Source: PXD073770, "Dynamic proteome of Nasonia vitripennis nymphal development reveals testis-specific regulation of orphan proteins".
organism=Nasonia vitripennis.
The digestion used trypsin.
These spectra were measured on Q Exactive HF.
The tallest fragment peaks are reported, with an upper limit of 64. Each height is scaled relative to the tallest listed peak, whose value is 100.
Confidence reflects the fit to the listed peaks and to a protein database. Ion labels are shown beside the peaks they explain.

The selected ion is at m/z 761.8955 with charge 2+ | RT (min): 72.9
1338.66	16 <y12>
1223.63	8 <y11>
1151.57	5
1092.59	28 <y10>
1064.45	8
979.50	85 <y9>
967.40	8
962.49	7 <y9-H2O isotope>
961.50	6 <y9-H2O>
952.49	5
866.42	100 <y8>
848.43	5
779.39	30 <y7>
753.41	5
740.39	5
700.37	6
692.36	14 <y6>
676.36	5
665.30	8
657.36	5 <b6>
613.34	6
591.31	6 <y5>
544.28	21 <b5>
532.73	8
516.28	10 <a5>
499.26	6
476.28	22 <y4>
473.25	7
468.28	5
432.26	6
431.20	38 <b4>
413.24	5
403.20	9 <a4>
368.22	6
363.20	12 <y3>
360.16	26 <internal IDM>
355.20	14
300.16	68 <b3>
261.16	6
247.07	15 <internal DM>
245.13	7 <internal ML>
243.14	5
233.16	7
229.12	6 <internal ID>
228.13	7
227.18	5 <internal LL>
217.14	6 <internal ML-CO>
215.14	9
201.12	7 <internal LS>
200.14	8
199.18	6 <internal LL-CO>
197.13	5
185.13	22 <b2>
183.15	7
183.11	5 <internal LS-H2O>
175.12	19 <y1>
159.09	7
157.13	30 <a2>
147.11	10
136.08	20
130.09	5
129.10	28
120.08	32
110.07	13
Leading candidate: AIDMLLSSTDISTR
Posterior probability: 0.99
Modified residues: none | Elemental formula: C63H111N17O24S | Calculated monoisotopic mass: 1521.7709 Da | Precursor error: +3.7 ppm | Backbone bonds with an ion: 11 of 13 | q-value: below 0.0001 | Measured neutral mass: 1521.776 Da